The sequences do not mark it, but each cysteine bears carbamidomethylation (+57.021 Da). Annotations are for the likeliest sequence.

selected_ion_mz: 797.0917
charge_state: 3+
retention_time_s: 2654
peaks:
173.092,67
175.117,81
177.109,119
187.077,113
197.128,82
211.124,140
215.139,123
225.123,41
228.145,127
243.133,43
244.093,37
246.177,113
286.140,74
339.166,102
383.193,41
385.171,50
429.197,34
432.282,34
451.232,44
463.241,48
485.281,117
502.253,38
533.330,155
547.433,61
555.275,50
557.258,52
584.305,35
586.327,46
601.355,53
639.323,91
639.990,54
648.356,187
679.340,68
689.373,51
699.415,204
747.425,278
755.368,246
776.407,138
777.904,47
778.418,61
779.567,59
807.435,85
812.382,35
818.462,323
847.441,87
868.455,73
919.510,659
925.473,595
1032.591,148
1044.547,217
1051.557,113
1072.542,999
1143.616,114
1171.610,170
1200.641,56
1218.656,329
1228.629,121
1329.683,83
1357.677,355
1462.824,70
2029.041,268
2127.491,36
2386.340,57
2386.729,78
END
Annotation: {"internal-TA": 173.092, "internal-IT-H2O": 197.128, "internal-IT": 215.139, "internal-EI-H2O": 225.123, "b2": 228.145, "internal-EI": 243.133, "internal-DLG": 286.140, "y4": 432.282, "b9^2": 463.241, "y5": 533.330, "y6": 648.356, "b13^2": 679.340, "y7": 747.425, "b7": 755.368, "y8": 818.462, "b8": 868.455, "y9": 919.510, "b9": 925.473, "y10": 1032.591, "a10": 1044.547, "b10": 1072.542, "y11-H2O": 1143.616, "b11": 1171.610, "y12-H2O": 1200.641, "y12": 1218.656, "b12": 1228.629, "a13": 1329.683, "b13": 1357.677}
Proposed peptides:
* ARPLSDDLGFVGEITAVDTSVVK	near certain
Modifications: none | Error: -0.2 ppm | Intensity explained: 67% | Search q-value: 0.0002 | From protein: acetylglutamate kinase (PpNAGK, A0JC02) | Protein positions: 196-218 | Observed mass: 2388.253 Da | Residues whose order the peaks leave open: A1-R2, P3-D7, S20-K23

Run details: The digestion used trypsin. Analysis was carried out on Q Exactive.